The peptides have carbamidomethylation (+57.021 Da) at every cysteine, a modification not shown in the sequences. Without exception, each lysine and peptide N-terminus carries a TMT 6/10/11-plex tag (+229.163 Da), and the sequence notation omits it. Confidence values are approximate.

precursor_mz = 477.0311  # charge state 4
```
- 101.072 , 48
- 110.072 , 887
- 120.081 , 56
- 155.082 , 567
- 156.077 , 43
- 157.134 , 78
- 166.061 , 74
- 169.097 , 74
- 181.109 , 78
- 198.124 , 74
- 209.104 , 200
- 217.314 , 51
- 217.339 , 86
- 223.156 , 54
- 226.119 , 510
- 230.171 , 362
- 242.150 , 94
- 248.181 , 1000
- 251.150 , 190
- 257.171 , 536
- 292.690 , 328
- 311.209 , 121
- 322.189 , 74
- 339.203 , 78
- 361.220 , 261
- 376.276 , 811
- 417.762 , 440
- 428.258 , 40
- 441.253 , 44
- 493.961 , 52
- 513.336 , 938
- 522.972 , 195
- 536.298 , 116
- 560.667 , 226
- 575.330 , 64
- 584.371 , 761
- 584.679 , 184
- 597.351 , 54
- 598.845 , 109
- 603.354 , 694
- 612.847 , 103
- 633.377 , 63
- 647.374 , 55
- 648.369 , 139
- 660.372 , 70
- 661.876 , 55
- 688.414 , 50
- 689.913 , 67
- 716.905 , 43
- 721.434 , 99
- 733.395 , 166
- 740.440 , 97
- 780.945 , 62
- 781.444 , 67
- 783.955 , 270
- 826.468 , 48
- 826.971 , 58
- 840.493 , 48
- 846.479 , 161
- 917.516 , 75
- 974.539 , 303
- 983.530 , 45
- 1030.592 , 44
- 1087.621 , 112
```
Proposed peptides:
  PGALSTLSDLHAHK [85%]
Modified residues: only the fixed ones; Chemical formula: C79[13C]8H143N21[15N]2O24; Calculated mass: 1904.0885 Da; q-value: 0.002; Measured neutral mass: 1904.095 Da; Cleavage: one end was not made by the enzyme; Residues the ladder does not order: P1-T6, L7-D9
Fragment assignments: y1 at 376.276, y2 at 513.336, y2^2 at 257.171, y3 at 584.371, y3^2 at 292.690, y4 at 721.434, y4^2 at 361.220, y5^2 at 417.762, y8^2 at 575.330, y10-H2O^2 at 660.372, y11-H2O^2 at 716.905, y13-H2O^2 at 780.945, internal HA-CO at 181.109, internal HA at 209.104, internal LH-CO at 223.156, internal GAL at 242.150, internal LH at 251.150, internal LHA at 322.189, immonium H at 110.072, whole tag at 230.171, y13-H2O^2 iso1 at 781.444

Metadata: Species of origin: Rattus norvegicus. Recorded for this sample: material: adenohypophysis; multiplexed conditions: negative control and GnRH (gonadorelin) treated. The enzyme used for digestion was trypsin. Acquisition details: instrument Q Exactive HF, fragmentation HCD.